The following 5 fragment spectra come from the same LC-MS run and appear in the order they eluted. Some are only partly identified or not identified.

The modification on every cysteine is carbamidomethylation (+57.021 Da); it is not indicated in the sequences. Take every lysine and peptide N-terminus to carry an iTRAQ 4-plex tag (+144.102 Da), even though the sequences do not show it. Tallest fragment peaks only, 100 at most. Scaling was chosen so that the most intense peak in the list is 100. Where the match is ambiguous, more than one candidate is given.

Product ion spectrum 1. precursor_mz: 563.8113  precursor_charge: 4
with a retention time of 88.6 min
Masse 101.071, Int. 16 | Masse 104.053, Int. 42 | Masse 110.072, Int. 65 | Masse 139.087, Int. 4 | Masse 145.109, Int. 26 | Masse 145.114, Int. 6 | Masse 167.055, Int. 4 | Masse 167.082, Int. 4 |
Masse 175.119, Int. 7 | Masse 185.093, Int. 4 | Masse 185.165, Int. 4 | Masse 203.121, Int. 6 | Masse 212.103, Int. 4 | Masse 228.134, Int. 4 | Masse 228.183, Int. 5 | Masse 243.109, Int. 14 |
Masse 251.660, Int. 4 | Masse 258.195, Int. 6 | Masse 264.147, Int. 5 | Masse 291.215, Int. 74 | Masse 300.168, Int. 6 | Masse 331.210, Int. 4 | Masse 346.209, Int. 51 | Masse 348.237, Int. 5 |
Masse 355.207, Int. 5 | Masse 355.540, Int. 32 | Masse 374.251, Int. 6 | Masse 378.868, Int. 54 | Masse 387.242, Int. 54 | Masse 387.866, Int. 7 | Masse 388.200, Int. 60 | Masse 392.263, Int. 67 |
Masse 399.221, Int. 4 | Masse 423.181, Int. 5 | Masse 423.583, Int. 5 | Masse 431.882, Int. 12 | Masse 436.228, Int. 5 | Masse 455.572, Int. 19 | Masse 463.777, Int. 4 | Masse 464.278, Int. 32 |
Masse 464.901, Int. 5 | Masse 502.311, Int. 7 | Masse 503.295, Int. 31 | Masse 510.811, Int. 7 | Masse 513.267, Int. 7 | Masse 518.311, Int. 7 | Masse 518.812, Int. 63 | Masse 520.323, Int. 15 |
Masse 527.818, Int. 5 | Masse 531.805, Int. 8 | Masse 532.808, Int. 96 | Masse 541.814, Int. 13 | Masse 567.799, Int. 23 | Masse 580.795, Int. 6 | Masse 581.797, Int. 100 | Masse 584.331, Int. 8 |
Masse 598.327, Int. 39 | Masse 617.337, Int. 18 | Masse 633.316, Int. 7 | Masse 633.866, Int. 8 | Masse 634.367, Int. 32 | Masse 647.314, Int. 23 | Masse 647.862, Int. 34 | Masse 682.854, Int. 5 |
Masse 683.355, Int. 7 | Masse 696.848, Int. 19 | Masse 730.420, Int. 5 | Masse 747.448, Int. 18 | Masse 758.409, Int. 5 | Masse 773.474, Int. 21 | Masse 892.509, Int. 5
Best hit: ISSKS[+79.9663]PGHMVILNQTK
Match probability: 65%
Close rivals: IS[+79.9663]SKSPGHMVILNQTK (20%); ISS[+79.9663]KSPGHMVILNQTK (15%)
Positional isomers that this scan does not fully resolve.
Interpreted peaks for the leading candidate: 291.215 -> y1, 392.263 -> y2, 520.323 -> y3, 634.367 -> y4, 747.448 -> y5, 258.195 -> b1, 436.228 -> b5 2+, 513.267 -> b7 2+, 581.797 -> b8 2+, 388.200 -> b8 3+, 647.314 -> b9 2+, 431.882 -> b9 3+, 696.848 -> b10 2+, 464.901 -> b10 3+, 374.251 -> y2-H2O, 502.311 -> y3-H2O, 503.295 -> y3-NH3, 251.660 -> y3-H2O 2+, 617.337 -> y4-NH3, 730.420 -> y5-NH3, 633.866 -> y10-H2O 2+, 773.474 -> b5-H3PO4, 387.242 -> b5-H3PO4 2+, 464.278 -> b7-H3PO4 2+, 532.808 -> b8-H3PO4 2+, 598.327 -> b9-H3PO4 2+, 647.862 -> b10-H3PO4 2+, 228.134 -> int. LN, 243.109 -> int. NQ, 423.181 -> int. PGHM, 101.071 -> Imm-Q, 104.053 -> Imm-M, 110.072 -> Imm-H, 145.109 -> tag ion

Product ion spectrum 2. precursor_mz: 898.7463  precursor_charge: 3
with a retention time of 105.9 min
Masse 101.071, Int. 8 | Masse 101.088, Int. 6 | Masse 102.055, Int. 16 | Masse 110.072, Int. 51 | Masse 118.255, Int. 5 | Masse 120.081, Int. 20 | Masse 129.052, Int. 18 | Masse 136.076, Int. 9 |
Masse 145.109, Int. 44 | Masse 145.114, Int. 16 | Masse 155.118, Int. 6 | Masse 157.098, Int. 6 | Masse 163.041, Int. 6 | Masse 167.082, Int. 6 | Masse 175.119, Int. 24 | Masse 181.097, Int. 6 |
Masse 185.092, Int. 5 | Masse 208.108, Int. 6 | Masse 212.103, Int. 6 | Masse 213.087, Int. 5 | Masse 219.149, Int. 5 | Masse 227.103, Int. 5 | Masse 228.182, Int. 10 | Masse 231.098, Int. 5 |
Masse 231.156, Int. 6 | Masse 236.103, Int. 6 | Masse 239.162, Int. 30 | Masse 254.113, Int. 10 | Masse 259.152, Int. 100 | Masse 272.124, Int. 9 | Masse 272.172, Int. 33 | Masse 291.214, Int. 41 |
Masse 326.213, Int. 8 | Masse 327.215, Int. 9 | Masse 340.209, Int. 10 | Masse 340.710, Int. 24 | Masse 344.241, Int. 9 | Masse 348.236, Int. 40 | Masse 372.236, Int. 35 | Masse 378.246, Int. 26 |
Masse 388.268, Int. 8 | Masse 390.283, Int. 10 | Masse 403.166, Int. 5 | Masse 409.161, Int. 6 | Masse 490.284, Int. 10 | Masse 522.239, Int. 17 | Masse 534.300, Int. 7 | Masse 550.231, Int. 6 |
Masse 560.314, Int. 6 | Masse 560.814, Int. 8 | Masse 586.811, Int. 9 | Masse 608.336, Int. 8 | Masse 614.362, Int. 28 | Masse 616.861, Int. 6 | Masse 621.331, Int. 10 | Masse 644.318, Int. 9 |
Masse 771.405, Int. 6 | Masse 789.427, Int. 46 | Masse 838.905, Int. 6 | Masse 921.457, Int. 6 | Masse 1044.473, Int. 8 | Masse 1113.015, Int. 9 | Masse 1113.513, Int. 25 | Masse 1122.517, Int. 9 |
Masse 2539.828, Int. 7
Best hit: NLPSSMFVSSDDASRS[+79.9663]PASGEGK
Match probability: 80%
Close rivals: NLPSSMFVSSDDAS[+79.9663]RSPASGEGK (5%)
Positional isomers that this scan does not fully resolve.
Interpreted peaks for the leading candidate: 291.214 -> y1, 348.236 -> y2, 534.300 -> y4, 621.331 -> y5, 789.427 -> y7, 259.152 -> b1, 372.236 -> b2, 921.457 -> b7, 771.405 -> y7-H2O, 586.811 -> y11-H3PO4 2+, 644.318 -> y12-H3PO4 2+, 1113.015 -> y21-H3PO4 2+, 231.156 -> a1, 344.241 -> a2, 254.113 -> int. PSS-H2O, 272.124 -> int. PSS, 403.166 -> int. PSSM, 550.231 -> int. PSSMF, 102.055 -> Imm-E, 120.081 -> Imm-F, 145.109 -> tag ion

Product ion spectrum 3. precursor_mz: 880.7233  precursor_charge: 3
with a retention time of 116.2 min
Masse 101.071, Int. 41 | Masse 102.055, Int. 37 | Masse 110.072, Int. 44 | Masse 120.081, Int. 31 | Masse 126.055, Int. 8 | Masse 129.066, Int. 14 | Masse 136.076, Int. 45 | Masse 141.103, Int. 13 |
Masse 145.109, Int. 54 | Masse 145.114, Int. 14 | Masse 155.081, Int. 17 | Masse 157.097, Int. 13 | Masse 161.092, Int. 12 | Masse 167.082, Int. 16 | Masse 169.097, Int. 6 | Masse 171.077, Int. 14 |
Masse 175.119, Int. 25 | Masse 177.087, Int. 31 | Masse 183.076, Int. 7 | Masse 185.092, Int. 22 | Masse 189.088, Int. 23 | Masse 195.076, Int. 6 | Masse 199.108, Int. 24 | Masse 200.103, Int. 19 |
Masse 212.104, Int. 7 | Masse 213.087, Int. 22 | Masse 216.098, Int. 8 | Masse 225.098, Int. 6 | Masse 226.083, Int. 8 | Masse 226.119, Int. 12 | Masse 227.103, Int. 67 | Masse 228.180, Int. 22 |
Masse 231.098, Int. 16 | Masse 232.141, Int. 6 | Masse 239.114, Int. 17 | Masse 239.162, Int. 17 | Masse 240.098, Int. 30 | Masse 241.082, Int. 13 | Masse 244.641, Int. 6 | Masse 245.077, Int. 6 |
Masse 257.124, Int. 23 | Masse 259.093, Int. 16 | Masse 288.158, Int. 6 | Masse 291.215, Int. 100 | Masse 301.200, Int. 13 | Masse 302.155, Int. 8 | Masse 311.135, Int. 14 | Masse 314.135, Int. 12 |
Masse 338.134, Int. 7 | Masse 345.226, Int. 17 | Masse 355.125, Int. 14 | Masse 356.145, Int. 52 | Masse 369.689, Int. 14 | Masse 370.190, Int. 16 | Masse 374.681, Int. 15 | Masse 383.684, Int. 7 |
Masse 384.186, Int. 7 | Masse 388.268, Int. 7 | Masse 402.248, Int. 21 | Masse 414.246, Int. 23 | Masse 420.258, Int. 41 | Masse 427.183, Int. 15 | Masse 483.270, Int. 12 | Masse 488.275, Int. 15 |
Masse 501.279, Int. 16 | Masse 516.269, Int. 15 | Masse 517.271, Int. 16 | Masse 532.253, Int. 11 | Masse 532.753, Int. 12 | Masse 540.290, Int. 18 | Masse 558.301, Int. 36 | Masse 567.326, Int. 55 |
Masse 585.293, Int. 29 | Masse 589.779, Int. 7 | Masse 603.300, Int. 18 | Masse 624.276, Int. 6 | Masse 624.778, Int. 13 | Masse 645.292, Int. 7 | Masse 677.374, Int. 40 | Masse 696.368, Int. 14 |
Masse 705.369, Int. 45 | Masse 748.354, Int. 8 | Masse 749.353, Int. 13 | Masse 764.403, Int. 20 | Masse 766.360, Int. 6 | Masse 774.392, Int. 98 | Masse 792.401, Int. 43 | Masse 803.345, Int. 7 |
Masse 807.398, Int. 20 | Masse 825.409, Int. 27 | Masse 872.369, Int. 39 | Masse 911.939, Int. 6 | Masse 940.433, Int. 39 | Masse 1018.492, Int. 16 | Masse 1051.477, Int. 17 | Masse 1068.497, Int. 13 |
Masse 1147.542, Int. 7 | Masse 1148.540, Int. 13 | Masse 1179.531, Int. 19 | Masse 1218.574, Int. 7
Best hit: SLS[+79.9663]SGFSPEEAQQQDEEFEK
Match probability: 70%
Close rivals: SLSS[+79.9663]GFSPEEAQQQDEEFEK (30%)
Positional isomers that this scan does not fully resolve.
Interpreted peaks for the leading candidate: 291.215 -> y1, 420.258 -> y2, 567.326 -> y3, 696.368 -> y4, 825.409 -> y5, 940.433 -> y6, 1068.497 -> y7, 232.141 -> b1, 345.226 -> b2, 803.345 -> b6, 402.248 -> y2-H2O, 807.398 -> y5-H2O, 1051.477 -> y7-NH3, 1179.531 -> y8-NH3, 589.779 -> y8-H2O 2+, 414.246 -> b3-H3PO4, 501.279 -> b4-H3PO4, 558.301 -> b5-H3PO4, 705.369 -> b6-H3PO4, 792.401 -> b7-H3PO4, 872.369 -> b7-H2O, 1018.492 -> b9-H3PO4, 1147.542 -> b10-H3PO4, 1218.574 -> b11-H3PO4, 314.135 -> int. SPE, 338.134 -> int. PEE-H2O, 356.145 -> int. PEE, 427.183 -> int. PEEA, 101.071 -> Imm-Q, 102.055 -> Imm-E, 120.081 -> Imm-F, 145.109 -> tag ion

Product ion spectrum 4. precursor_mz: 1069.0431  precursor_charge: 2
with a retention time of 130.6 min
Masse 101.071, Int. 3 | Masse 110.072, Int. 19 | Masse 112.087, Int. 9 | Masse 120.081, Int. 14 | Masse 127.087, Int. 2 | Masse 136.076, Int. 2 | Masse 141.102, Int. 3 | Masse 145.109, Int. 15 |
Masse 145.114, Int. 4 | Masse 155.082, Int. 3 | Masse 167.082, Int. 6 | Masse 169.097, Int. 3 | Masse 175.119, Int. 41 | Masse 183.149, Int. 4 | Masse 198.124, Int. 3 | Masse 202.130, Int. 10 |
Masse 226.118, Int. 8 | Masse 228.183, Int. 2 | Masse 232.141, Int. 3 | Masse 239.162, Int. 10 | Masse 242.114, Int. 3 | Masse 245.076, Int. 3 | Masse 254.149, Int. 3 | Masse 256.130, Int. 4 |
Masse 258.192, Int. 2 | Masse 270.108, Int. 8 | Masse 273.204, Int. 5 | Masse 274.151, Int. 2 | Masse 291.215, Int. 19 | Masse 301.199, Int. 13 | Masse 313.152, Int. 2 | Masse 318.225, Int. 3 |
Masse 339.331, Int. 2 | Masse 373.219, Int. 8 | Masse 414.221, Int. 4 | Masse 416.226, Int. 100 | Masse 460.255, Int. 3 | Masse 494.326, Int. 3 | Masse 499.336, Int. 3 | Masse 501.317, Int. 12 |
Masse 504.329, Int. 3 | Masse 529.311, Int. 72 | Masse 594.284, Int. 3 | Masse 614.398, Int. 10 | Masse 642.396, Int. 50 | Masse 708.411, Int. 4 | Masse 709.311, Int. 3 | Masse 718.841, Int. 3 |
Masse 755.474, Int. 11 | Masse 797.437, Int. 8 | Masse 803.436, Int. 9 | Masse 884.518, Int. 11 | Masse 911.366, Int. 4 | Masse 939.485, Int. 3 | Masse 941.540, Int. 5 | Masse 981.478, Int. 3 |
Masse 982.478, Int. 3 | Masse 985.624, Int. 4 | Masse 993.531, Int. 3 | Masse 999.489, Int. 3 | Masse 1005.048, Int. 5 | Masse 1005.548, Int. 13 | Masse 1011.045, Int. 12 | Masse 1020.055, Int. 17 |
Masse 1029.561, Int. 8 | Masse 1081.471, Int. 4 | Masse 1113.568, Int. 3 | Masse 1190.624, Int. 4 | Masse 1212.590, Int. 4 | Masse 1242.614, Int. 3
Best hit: GVDLLLEGVQGESSPT[+79.9663]RR
Match probability: 70%
Close rivals: GVDLLLEGVQGESS[+79.9663]PTRR (25%)
Positional isomers that this scan does not fully resolve.
Interpreted peaks for the leading candidate: 175.119 -> y1, 202.130 -> b1, 301.199 -> b2, 416.226 -> b3, 529.311 -> b4, 642.396 -> b5, 755.474 -> b6, 884.518 -> b7, 941.540 -> b8, 999.489 -> y9-H3PO4, 273.204 -> a2, 501.317 -> a4, 614.398 -> a5, 1020.055 -> precursor-H3PO4 2+, 101.071 -> Imm-Q, 112.087 -> Imm-R-NH3, 145.109 -> tag ion

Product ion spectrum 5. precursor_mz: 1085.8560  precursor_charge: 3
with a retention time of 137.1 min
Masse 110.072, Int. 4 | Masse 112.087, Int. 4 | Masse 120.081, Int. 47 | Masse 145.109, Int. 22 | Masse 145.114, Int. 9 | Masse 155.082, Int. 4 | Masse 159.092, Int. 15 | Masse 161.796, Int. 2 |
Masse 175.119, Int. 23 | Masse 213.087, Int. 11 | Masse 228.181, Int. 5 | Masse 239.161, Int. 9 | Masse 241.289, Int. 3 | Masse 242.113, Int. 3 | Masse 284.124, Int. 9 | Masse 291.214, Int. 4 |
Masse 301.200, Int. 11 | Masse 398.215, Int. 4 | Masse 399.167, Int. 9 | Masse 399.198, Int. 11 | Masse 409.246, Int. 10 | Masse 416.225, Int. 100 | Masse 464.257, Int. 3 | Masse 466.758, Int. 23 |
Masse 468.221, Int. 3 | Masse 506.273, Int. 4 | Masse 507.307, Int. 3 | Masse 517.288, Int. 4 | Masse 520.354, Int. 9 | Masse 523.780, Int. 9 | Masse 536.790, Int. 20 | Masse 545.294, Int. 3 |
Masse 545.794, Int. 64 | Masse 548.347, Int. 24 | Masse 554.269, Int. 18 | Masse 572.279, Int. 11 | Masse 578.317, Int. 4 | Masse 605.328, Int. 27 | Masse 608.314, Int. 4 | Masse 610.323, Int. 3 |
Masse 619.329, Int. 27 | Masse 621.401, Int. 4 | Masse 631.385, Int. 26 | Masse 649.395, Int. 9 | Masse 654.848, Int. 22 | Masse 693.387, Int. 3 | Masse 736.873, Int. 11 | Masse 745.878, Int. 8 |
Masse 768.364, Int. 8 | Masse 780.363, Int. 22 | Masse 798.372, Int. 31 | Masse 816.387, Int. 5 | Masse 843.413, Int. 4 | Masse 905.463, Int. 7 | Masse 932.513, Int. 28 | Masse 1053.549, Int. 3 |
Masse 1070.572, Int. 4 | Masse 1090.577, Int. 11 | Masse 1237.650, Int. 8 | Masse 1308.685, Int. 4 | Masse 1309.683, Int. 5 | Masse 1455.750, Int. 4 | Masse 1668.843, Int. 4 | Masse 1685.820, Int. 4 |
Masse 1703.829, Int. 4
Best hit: MKTPADTGFAFPDWAYKPESS[+79.9663]PGSR
Match probability: 95%
Close rivals: MKTPADTGFAFPDWAYKPES[+79.9663]SPGSR (5%)
Positional isomers that this scan does not fully resolve.
Interpreted peaks for the leading candidate: 175.119 -> y1, 416.225 -> y4, 548.347 -> b2, 649.395 -> b3, 409.246 -> b5 2+, 932.513 -> b6, 466.758 -> b6 2+, 517.288 -> b7 2+, 1090.577 -> b8, 545.794 -> b8 2+, 1237.650 -> b9, 619.329 -> b9 2+, 1308.685 -> b10, 654.848 -> b10 2+, 1455.750 -> b11, 398.215 -> y4-H2O, 399.198 -> y4-NH3, 572.279 -> y6-H3PO4, 798.372 -> y8-H3PO4, 1070.572 -> y9-H3PO4, 745.878 -> y12-H3PO4 2+, 631.385 -> b3-H2O, 536.790 -> b8-H2O 2+, 610.323 -> b9-H2O 2+, 520.354 -> a2, 621.401 -> a3, 155.082 -> int. PG, 213.087 -> int. PD, 242.113 -> int. PGS, 284.124 -> int. PAD, 399.167 -> int. PDW, 507.307 -> int. AYK, 693.387 -> int. WAYK, 905.463 -> int. PDWAYK, 112.087 -> Imm-R-NH3, 120.081 -> Imm-F, 159.092 -> Imm-W, 145.109 -> tag ion, 1309.683 -> b10 isotope

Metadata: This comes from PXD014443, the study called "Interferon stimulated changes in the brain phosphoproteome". The sample was sourced from Mus musculus. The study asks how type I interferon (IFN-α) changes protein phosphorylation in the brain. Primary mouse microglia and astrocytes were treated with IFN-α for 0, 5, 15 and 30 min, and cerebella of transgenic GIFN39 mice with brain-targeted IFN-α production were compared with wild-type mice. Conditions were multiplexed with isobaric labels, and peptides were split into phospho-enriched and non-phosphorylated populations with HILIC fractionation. Sample conditions: material: primary astrocytes; extract: singly phosphorylated peptides; fraction: 2. Digestion enzyme: trypsin. The instrument was Q Exactive.